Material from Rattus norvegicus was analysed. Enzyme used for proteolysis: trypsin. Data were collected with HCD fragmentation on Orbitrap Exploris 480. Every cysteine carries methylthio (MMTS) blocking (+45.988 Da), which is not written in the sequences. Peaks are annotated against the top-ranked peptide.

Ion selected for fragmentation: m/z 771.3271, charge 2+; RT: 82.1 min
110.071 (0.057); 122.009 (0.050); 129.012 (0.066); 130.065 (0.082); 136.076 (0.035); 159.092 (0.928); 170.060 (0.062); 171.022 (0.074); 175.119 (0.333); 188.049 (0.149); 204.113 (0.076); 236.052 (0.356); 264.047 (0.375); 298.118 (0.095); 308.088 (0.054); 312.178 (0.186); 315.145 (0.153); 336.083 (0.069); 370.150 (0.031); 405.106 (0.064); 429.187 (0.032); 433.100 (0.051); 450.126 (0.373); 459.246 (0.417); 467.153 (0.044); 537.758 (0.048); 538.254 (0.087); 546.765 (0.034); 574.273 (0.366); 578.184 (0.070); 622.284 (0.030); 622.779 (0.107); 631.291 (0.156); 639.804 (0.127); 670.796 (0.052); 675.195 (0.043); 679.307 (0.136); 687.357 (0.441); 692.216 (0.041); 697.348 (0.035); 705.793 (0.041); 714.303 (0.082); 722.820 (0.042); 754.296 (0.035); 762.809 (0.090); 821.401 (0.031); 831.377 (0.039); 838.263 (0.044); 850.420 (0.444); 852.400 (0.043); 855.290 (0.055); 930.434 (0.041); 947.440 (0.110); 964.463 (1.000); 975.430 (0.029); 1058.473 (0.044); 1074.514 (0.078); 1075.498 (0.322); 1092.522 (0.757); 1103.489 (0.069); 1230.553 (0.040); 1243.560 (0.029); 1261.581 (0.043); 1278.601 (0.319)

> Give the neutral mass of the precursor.
The calculation (m/z − 1.00728) × 2 returns 1540.640 Da.

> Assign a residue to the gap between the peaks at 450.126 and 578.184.
The gap equals 128.058 and corresponds to glutamine (Q), which has a residue mass of 128.059.

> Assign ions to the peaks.
175.119 -> y1 | 312.178 -> y2 | 459.246 -> y3 | 574.273 -> y4 | 687.357 -> y5 | 850.420 -> y6 | 964.463 -> y7 | 1092.522 -> y8 | 546.765 -> y8++ | 1278.601 -> y9 | 639.804 -> y9++ | 714.303 -> y10++ | 264.047 -> b2 | 450.126 -> b3 | 578.184 -> b4 | 855.290 -> b6 | 947.440 -> y7-NH3 | 1074.514 -> y8-H2O | 1075.498 -> y8-NH3 | 537.758 -> y8-H2O++ | 538.254 -> y8-NH3++ | 1261.581 -> y9-NH3 | 631.291 -> y9-NH3++ | 705.793 -> y10-NH3++ | 433.100 -> b3-NH3 | 675.195 -> b5-NH3 | 838.263 -> b6-NH3 | 236.052 -> a2 | 762.809 -> precursor-NH3++ | 308.088 -> int CW-CO | 315.145 -> int WQ | 336.083 -> int CW | 429.187 -> int WQN | 110.071 -> immonium H | 136.076 -> immonium Y | 159.092 -> immonium W

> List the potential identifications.
* NCWQNYLDFHR (99%)

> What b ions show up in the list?
b2, b3, b4 and b6.

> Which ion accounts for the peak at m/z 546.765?
The signal at m/z 546.765 corresponds to y8++, namely the last 8 residues (QNYLDFHR), charge 2+.

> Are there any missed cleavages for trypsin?
No.

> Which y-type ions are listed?
y1, y2, y3, y4, y5, y6, y7, y8, y9 and y10.